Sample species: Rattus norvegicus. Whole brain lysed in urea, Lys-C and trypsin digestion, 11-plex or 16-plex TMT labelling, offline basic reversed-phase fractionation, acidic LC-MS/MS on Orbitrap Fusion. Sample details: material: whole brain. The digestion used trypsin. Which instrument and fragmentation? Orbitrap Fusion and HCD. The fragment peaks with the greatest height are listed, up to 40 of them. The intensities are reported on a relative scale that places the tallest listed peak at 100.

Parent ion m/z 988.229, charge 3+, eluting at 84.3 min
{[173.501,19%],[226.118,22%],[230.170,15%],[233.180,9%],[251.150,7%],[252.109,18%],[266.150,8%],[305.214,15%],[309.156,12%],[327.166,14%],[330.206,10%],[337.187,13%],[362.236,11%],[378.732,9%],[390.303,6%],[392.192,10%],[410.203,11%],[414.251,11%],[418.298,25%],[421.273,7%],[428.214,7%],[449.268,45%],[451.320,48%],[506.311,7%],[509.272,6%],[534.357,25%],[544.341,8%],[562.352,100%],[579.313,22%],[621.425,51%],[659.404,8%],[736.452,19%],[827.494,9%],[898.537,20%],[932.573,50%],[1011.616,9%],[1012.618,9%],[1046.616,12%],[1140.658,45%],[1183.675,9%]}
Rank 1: [TMTpro]-GSLPPAALEPQTTVIHNPVDGIK[TMTpro], probability 0.99
PTMs: a TMTpro tag on the N-terminus and a TMTpro tag on K23; Molecular formula: C121[13C]14H222N30[15N]4O39; Explained intensity: 82%; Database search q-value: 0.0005; Protein: Calcium/calmodulin-dependent protein kinase type II subunit beta (Camk2b, P08413); Neutral mass: 2961.665 Da
Identified fragments:
internal PQ: 226.118
internal IH: 251.150
internal HN: 252.109
internal PPA: 266.150
whole tag: 305.214
internal PQT-H2O: 309.156
internal PQT: 327.166
internal PPAA: 337.187
b1: 362.236
a2: 421.273
internal PQTT: 428.214
b2: 449.268
y1: 451.320
a3: 534.357
b3-H2O: 544.341
b3: 562.352
internal PPAALE: 579.313
y3: 621.425
b4: 659.404
y4: 736.452
b6: 827.494
b7: 898.537
y6: 932.573
b8: 1011.616
b8 iso1: 1012.618
y7: 1046.616
b9: 1140.658
y8: 1183.675